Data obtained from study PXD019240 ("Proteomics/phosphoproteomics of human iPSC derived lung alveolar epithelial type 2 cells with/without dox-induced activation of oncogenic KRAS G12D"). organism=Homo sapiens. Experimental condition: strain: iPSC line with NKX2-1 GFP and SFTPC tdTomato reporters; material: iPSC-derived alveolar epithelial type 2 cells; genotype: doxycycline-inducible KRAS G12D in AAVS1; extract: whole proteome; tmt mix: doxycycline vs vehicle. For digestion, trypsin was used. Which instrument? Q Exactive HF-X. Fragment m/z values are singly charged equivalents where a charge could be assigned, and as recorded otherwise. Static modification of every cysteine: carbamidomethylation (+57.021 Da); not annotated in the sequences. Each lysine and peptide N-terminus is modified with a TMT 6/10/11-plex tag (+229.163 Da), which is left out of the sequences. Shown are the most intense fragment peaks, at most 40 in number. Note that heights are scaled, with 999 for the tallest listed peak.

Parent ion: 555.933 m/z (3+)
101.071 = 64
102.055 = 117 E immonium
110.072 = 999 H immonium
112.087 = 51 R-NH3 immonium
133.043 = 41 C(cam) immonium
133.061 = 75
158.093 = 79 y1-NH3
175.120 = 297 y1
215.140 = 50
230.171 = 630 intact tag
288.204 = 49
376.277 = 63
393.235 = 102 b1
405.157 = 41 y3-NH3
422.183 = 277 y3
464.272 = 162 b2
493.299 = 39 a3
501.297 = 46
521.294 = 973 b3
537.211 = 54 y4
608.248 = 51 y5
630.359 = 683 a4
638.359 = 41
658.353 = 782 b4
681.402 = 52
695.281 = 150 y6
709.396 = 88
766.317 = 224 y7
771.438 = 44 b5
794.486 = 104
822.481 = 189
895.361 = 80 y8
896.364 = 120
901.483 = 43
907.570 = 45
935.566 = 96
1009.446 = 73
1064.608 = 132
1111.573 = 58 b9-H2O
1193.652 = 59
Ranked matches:
1. YAGHLEASADCSR, 99%
Mods: only the fixed ones
Elemental formula: C66[13C]4H109N20[15N]O24S
Share of listed intensity explained: 81%
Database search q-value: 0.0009
Neutral mass: 1664.777 Da